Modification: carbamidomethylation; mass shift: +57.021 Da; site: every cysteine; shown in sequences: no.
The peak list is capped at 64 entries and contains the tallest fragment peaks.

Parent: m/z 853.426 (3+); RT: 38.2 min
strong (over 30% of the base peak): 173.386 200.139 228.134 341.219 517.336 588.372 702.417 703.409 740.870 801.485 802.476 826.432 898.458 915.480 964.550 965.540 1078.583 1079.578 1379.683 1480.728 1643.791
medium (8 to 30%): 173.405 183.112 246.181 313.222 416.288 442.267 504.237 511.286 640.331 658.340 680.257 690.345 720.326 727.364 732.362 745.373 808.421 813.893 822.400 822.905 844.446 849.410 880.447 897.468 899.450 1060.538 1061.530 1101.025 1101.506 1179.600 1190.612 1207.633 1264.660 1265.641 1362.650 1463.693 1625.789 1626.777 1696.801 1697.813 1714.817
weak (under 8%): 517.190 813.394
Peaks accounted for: 200.139 (a2), 228.134 (b2), 246.181 (y2), 313.222 (a3), 341.219 (b3), 416.288 (y4), 442.267 (b4), 511.286 (b5-H2O), 517.336 (y5), 588.372 (y6), 640.331 (b6-H2O), 658.340 (b6), 690.345 (y13^2+), 702.417 (y7), 727.364 (b7-H2O), 732.362 (y14-NH3^2+), 740.870 (y14^2+), 745.373 (b7), 801.485 (y8), 813.394 (y15-H2O^2+), 813.893 (y15-NH3^2+), 822.400 (y15^2+), 822.905 (y15^2+ iso1), 826.432 (b8-H2O), 844.446 (b8), 849.410 (y16-NH3^2+), 897.468 (b9-H2O), 898.458 (b9-NH3), 915.480 (b9), 964.550 (y9), 1060.538 (b10-H2O), 1079.578 (y10), 1101.025 (y21-NH3^2+), 1179.600 (b11), 1190.612 (y11-NH3), 1207.633 (y11), 1264.660 (y12), 1362.650 (y13-NH3), 1379.683 (y13), 1463.693 (y14-NH3), 1480.728 (y14), 1625.789 (y15-H2O), 1626.777 (y15-NH3), 1643.791 (y15), 1697.813 (y16-NH3), 1714.817 (y16)
Candidate: NLLTSESVAYTN[+0.9840]GQN[+0.9840]YVNATGLVK
Probability: 0.65
Also possible: NLLTSESVAYTN[+0.9840]GQ[+0.9840]NYVNATGLVK (prob. 0.15); NLLTSESVAYTNGQ[+0.9840]N[+0.9840]YVNATGLVK (prob. 0.05); other (prob. 0.15)
Protein's organism: Ferrimicrobium acidiphilum
Precursor neutral mass: 2557.256 Da

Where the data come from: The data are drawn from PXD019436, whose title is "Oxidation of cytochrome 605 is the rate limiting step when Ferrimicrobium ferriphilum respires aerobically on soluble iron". The analysed material came from Ferrimicrobium acidiphilum DSM 19497. The sample: run type: fraction series; strain: DSM 19497; material: cells; fraction: basic reverse phase fraction 10. Enzyme used for proteolysis: trypsin. Instrument: Orbitrap Fusion (fragmentation by HCD).